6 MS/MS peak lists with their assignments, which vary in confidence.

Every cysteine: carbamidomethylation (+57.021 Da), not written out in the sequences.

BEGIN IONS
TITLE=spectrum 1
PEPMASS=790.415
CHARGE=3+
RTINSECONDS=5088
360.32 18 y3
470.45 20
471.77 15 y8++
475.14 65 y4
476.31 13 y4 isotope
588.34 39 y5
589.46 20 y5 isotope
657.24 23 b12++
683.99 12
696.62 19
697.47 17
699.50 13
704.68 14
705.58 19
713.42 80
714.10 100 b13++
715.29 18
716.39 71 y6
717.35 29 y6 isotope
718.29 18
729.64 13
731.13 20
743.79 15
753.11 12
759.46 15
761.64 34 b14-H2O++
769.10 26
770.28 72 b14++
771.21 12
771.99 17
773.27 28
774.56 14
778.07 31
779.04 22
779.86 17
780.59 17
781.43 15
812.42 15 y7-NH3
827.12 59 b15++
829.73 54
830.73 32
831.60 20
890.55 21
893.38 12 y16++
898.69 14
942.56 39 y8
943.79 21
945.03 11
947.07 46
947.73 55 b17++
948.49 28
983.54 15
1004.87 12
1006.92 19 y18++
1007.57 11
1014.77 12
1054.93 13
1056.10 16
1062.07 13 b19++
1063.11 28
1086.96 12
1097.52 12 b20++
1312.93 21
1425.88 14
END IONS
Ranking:
- NQILNLTTDNAN(+0.98)ILLQIDNAR selected as M+1, 0.85
- none of these, 0.15
Elemental formula: C100H170N30O36
Calculated mass: 2367.2394 Da
From protein: Keratin, type I cytoskeletal 10 (KRT10, P13645)
Taxon: Homo sapiens
Order not shown by the fragments: N1-I3, L4-N5, L6-N12

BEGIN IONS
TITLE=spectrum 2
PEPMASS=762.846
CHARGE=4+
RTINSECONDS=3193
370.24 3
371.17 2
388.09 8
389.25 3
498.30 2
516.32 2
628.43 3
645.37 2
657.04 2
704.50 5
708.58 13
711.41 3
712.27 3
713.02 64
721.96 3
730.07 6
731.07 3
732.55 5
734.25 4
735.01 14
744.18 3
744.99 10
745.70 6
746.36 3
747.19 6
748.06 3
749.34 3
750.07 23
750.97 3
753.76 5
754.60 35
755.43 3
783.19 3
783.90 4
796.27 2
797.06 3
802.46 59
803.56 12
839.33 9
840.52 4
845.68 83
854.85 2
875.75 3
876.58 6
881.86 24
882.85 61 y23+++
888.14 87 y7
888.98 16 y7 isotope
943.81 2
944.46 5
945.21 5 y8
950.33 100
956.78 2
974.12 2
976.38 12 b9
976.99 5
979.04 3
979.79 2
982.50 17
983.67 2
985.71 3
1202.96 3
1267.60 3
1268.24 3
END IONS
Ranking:
- ALKSDIGQYTCDCGTDQTSGKLDIEDR selected as M+2, 0.35
- ALKSDIGQYTCDCGTDQ(+0.98)TSGKLDIEDR selected as M+1, 0.05
- none of these, 0.60
A deamidated peptide is hard to tell from a heavier isotope of the unmodified one.

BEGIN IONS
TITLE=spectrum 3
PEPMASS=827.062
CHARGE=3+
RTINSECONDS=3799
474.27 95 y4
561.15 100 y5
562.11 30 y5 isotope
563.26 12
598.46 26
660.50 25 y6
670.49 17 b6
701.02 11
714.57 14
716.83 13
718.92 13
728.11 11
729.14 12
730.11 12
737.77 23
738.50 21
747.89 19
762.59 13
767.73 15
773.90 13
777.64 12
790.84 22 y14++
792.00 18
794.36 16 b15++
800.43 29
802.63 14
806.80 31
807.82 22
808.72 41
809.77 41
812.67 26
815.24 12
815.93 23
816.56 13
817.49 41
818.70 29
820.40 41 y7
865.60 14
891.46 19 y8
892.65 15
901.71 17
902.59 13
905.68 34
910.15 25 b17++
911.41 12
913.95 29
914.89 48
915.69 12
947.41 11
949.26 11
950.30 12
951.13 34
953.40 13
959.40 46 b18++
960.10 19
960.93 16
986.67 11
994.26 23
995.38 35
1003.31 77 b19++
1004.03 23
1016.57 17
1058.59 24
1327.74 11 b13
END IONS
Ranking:
- LLQDSLGGNSQTIM(+15.99)IACVSPSDR selected as M+1, 0.85
- none of these, 0.15
Elemental formula: C101H172N30O38S2
Calculated mass: 2477.1890 Da
Order not shown by the fragments: L1-L6, G7-N9, S10-I13, M14-I15, P20-R23

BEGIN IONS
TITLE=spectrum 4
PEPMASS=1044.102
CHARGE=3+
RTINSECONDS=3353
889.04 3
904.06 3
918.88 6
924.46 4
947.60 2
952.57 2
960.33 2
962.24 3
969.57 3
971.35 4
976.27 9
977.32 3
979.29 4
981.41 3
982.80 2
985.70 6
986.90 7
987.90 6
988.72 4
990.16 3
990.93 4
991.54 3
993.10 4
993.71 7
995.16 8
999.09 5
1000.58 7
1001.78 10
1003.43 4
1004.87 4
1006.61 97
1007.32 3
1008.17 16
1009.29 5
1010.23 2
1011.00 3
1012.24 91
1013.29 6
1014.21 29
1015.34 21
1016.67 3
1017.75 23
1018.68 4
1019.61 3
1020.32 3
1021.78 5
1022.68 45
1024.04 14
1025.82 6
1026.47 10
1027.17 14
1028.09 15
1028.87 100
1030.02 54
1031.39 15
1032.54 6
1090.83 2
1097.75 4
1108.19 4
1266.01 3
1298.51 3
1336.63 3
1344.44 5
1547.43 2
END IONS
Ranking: not identified

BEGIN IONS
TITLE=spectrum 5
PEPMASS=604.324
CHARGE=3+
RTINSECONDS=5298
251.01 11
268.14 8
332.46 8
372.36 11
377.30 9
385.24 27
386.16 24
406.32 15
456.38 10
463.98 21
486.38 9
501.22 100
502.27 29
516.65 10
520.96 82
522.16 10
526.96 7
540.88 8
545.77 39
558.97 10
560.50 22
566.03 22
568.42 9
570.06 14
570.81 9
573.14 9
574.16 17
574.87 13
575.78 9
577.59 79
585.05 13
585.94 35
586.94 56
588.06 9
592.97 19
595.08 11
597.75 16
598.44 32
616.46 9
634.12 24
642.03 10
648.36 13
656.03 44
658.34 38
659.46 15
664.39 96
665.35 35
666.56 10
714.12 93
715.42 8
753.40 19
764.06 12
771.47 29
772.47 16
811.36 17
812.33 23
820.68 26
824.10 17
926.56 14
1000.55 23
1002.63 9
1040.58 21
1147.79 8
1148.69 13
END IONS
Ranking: unassigned

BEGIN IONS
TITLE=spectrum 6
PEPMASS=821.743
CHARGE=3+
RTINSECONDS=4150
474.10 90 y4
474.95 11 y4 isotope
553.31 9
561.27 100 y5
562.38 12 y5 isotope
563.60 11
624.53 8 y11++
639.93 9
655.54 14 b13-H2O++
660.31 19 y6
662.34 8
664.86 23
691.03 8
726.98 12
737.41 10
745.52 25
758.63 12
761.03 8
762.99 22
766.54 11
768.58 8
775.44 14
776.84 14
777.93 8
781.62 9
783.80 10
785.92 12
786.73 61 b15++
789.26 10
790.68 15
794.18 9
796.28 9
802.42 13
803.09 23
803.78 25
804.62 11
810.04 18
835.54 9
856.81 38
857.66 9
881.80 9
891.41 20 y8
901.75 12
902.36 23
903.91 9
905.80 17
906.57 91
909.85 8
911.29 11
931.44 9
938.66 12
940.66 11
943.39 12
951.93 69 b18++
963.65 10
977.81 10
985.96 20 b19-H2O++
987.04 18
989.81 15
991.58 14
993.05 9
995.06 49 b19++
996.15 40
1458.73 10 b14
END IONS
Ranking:
- LLQDSLGGNSQTIMIACVSPSDR selected as M+1, 0.60
- LLQDSLGGNSQ(+0.98)TIMIACVSPSDR, 0.20
- LLQDSLGGN(+0.98)SQTIMIACVSPSDR, 0.05
- none of these, 0.15

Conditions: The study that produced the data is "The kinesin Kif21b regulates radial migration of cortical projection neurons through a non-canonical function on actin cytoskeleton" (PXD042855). Sample from Mus musculus. Enzyme used for proteolysis: trypsin. These are CID spectra acquired on Orbitrap Exploris 480. The fragment scans are low resolution (about ±0.5 m/z).